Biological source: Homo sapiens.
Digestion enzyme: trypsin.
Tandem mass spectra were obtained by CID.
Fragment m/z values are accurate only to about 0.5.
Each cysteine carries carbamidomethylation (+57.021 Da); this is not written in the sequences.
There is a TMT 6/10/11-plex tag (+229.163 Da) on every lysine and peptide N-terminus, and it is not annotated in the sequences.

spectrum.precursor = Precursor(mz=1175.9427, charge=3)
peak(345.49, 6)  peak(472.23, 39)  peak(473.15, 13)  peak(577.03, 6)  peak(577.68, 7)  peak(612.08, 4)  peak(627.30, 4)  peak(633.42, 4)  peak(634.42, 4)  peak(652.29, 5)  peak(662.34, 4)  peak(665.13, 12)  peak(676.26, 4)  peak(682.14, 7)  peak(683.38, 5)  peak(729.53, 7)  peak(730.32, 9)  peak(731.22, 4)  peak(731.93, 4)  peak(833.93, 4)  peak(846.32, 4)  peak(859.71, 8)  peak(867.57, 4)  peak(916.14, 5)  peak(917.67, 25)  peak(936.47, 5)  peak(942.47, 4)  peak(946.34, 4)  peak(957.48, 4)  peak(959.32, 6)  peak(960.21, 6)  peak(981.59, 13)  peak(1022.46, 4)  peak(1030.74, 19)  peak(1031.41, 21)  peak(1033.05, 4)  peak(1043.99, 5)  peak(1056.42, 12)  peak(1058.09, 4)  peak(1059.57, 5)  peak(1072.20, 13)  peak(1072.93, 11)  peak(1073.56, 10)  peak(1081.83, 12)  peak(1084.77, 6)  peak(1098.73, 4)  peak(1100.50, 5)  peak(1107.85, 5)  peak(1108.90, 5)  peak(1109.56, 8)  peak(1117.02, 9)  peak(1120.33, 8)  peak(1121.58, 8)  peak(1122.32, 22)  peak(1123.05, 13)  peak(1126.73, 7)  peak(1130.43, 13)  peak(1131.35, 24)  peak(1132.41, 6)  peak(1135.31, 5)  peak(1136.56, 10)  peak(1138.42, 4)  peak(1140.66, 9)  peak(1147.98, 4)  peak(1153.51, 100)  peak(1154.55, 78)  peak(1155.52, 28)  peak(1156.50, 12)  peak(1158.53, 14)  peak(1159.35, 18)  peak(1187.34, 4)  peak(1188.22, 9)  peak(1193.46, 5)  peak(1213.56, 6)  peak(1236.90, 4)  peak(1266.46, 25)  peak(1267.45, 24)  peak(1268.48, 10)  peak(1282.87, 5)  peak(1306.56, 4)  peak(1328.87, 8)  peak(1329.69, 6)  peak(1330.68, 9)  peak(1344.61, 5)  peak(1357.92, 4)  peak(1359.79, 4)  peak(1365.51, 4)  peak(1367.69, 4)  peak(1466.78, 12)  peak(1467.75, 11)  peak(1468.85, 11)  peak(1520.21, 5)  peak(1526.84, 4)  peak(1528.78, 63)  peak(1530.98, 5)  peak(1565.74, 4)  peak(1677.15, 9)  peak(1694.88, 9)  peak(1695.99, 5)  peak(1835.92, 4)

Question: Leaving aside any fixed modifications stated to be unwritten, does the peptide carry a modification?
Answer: None.

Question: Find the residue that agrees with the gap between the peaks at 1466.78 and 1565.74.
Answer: Peak-to-peak difference 98.96; matches valine (V), residue mass 99.07.

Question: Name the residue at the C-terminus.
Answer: Arginine [R].

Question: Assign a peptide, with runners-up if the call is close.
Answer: DRNDLLSGIDEFLDQVTVLPPGEWDPSIR
Reliability: firm, 99%

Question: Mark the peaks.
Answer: 472.23 y4; 959.32 y8; 1056.42 y9 +P; 1153.51 y10 +P; 1266.46 y11 +L; 1466.78 y13 +TV; 1565.74 y14 +V; 730.32 b4; 1100.50 b8; 665.13 b10(2+) +ID; 1030.74 b16(2+); 1130.43 b18(2+) +TV; 942.47 y8-NH3; 1136.56 y10-NH3; 1072.20 b17-H2O(2+); 1121.58 b18-H2O(2+); 473.15 y4 iso1; 731.22 b4 iso1; 1154.55 y10 iso1; 1267.45 y11 iso1; 1467.75 y13 iso1

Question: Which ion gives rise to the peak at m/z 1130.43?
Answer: m/z 1130.43 corresponds to b18(2+), i.e. the first 18 residues (DRNDLLSGIDEFLDQVTV), charge 2+.

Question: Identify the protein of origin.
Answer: Sodium bicarbonate cotransporter 3 (SLC4A7, Q9Y6M7), residues 506 to 534.

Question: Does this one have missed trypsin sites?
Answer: 1 skipped, after R2.

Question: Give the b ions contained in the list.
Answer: b4, b8, b10, b16 and b18.